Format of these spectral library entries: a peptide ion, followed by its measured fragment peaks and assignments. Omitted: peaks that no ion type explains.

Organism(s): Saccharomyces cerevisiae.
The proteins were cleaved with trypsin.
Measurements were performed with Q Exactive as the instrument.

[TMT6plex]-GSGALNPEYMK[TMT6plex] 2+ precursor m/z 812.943
230.171 ... 1.00 "cleaved tag"
729.411 ... 0.99 "b6+"
896.476 ... 0.91 "y5+"
502.283 ... 0.74 "b4+"
615.367 ... 0.47 "b5+"
670.381 ... 0.42 "y3+"
474.289 ... 0.42 "a4+"
376.277 ... 0.41 "y1+"
955.506 ... 0.34 "b8+"
507.318 ... 0.29 "y2+"
227.103 ... 0.26 "internal PE"
1010.516 ... 0.21 "y6+"
701.416 ... 0.20 "a6+"
431.247 ... 0.20 "b3+"
1118.570 ... 0.18 "b9+"
587.374 ... 0.17 "a5+"
199.108 ... 0.15 "internal PE-CO"
287.193 ... 0.15 "b1+"
374.225 ... 0.13 "b2+"
927.513 ... 0.11 "a8+"
1090.574 ... 0.11 "a9+"
1123.609 ... 0.11 "y7+"
390.167 ... 0.11 "internal PEY"
346.230 ... 0.09 "a2+"
1249.611 ... 0.08 "b10+"
136.076 ... 0.08 "Y immonium"
403.251 ... 0.07 "a3+"
799.423 ... 0.06 "y4+"
1251.666 ... 0.06 "y9+"
993.495 ... 0.05 "y6-NH3+"
878.471 ... 0.05 "y5-H2O+"
1194.646 ... 0.05 "y8+"
212.104 ... 0.04 "internal NP"
938.482 ... 0.04 "b8-NH3+"
259.198 ... 0.04 "a1+"
781.410 ... 0.04 "y4-H2O+"
1338.700 ... 0.04 "y10+"
359.250 ... 0.04 "y1-NH3+"
803.941 ... 0.04 "prec-H2O++"
1221.620 ... 0.03 "a10+"
Posterior probability: 99%

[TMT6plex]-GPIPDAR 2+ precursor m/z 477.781
246.156 ... 1.00 "y2+"
230.171 ... 0.37 "cleaved tag"
709.409 ... 0.33 "b5+"
175.119 ... 0.25 "y1+"
497.329 ... 0.25 "b3+"
469.334 ... 0.24 "a3+"
287.192 ... 0.12 "b1+"
158.093 ... 0.10 "y1-NH3+"
229.130 ... 0.10 "y2-NH3+"
441.210 ... 0.09 "y4-NH3+"
213.087 ... 0.06 "internal PD"
384.245 ... 0.05 "b2+"
183.149 ... 0.05 "internal PI-CO"
458.237 ... 0.04 "y4+"
112.087 ... 0.04 "R-NH3 immonium"
259.197 ... 0.03 "a1+"
668.373 ... 0.03 "y6+"
284.125 ... 0.03 "internal PDA"
211.144 ... 0.02 "internal PI"
344.157 ... 0.02 "y3-NH3+"
185.092 ... 0.01 "internal PD-CO"
157.108 ... 0.01 "y1-H2O+"
228.146 ... 0.01 "y2-H2O+"
Posterior probability: 95%

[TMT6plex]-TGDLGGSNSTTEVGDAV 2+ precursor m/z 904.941
230.171 ... 1.00 "cleaved tag"
503.268 ... 0.53 "b3+"
673.373 ... 0.46 "b5+"
331.219 ... 0.37 "b1+"
730.392 ... 0.36 "b6+"
931.470 ... 0.31 "b8+"
616.351 ... 0.25 "b4+"
817.426 ... 0.24 "b7+"
303.223 ... 0.19 "a1+"
272.125 ... 0.18 "internal VGD"
1018.503 ... 0.16 "b9+"
244.093 ... 0.15 "internal GDA"
189.124 ... 0.13 "y2+"
343.162 ... 0.11 "y4-H2O+"
799.416 ... 0.10 "b7-H2O+"
645.380 ... 0.10 "a5+"
118.086 ... 0.07 "y1+"
789.429 ... 0.07 "a7+"
1000.492 ... 0.07 "b9-H2O+"
Posterior probability: 99%